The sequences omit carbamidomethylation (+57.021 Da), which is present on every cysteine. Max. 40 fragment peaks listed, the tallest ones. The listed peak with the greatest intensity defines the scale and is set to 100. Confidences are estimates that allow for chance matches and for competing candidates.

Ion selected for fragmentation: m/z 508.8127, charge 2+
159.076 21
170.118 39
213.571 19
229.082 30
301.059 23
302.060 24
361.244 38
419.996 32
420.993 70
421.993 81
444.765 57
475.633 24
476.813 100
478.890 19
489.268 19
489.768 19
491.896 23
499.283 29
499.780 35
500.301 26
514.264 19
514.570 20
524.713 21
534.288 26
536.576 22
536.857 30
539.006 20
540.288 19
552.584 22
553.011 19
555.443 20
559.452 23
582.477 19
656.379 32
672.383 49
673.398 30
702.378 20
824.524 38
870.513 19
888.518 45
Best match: KPM[Oxidation]GLIK[hydroxyisobutyryl]K 30%
Precursor neutral mass: 1015.611 Da
Peak labels: 361.244 [y2]; 444.765 [y7++]; 476.813 [prec-CH4SO++]; 500.301 [prec-NH3++]; 656.379 [b6]; 824.524 [y7-CH4SO]; 870.513 [b7]; 888.518 [y7]

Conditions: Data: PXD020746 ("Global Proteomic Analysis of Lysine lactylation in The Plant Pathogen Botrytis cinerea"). Sample conditions: organism: Botrytis cinerea; strain: B05.10; material: mycelium; genotype: wild type; medium: YEPD; extract: anti-lactyllysine enriched tryptic peptides. The proteins had been digested by trypsin. MS2 spectra: HCD, acquired on Q Exactive HF.